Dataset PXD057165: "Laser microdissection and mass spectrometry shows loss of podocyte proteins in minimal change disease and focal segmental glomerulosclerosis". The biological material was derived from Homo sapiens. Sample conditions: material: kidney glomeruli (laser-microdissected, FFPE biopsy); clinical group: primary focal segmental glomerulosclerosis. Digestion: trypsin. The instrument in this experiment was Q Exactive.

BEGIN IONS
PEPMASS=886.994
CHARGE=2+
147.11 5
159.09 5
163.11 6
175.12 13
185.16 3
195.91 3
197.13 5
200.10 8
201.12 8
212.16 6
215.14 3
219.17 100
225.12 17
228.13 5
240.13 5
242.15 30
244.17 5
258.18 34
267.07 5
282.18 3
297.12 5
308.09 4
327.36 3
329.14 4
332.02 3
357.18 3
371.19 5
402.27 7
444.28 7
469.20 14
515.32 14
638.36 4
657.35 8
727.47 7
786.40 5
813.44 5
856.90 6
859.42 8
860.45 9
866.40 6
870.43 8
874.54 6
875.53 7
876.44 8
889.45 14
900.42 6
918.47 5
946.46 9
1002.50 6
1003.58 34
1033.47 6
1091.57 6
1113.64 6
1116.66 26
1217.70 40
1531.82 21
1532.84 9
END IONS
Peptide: no peptide assigned
Observed mass: 1771.973 Da